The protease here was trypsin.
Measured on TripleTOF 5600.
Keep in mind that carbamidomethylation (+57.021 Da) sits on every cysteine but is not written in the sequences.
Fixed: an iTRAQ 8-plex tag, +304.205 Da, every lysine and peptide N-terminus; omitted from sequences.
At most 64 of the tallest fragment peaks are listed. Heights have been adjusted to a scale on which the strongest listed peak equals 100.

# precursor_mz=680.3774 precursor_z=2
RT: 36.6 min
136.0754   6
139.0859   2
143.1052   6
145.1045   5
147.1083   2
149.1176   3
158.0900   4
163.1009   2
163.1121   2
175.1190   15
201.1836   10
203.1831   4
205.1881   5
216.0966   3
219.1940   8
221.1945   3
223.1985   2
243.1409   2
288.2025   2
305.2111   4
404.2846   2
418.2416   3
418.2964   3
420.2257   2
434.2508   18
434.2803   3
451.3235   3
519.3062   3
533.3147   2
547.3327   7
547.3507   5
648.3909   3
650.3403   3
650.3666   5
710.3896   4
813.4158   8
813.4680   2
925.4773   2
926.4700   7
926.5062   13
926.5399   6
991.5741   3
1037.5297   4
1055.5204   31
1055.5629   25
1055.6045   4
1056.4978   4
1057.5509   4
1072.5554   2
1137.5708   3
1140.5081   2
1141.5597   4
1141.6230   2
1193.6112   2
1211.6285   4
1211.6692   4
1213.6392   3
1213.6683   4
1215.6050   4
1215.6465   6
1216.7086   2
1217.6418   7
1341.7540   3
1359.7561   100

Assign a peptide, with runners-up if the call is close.
ELYSQFLR
Confidence: 0.99

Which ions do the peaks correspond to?
immonium Y (136.08) | y1-17 (158.09) | y1 (175.12) | y2 (288.20) | whole tag (305.21) | y3-17 (418.24) | b1 (434.25) | b2 (547.33) | y5 (650.37) | b3 (710.39) | y6 (813.42) | b5 (925.48) | y7 (926.51) | b6-17 (1055.52) | b6 (1072.56)

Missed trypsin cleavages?
Count: 0.

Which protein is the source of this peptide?
Rab-GAP TBC domain-containing protein (TBC1D13, A0ABI8AHB0), residues 68 to 75.

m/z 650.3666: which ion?
The signal at m/z 650.3666 corresponds to y5, namely the last 5 residues (SQFLR), charge 1+.

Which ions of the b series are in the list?
b1, b2, b3, b5 and b6.